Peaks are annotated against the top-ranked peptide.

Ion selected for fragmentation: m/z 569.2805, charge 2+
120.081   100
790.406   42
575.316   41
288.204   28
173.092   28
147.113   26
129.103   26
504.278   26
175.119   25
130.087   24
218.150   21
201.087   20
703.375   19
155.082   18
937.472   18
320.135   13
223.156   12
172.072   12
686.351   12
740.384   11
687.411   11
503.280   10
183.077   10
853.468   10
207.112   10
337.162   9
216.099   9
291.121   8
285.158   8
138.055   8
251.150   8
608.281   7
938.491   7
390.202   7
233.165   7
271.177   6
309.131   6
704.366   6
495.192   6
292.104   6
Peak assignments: 175.119 y1 +R, 288.204 y2 +L, 504.278 y4 +SE, 575.316 y5 +A, 703.375 y6 +Q, 790.406 y7 +S, 937.472 y8 +F, 201.087 b2 +EA, 271.177 y2-NH3, 686.351 y6-NH3, 183.077 b2-H2O, 173.092 a2, 216.099 int SQ, 120.081 imm F
ID: EAFSQASELR - 99%
PTMs: none
Formula: C48H76N14O18
Monoisotopic mass: 1136.5462 Da
Protein: Aspartate--tRNA ligase (aspS, B4ETP3)
Protein positions: 55-64
Organism: Proteus mirabilis
Measured neutral mass: 1136.546 Da
Order taken from the database: E1-A2, S7-E8

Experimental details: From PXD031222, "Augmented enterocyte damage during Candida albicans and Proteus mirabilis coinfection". Species in the dataset: Candida albicans and Proteus mirabilis HI4320. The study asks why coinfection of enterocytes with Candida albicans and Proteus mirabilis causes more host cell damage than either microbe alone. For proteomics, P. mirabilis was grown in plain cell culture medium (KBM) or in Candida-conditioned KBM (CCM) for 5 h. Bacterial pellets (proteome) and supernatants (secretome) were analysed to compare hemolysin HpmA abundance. Experimental condition: strain: HI4320; medium: KBM cell culture medium; treatment: none (unconditioned medium); time: 5 h. Peptides were generated by digestion with trypsin. Acquisition instrument: Q Exactive HF.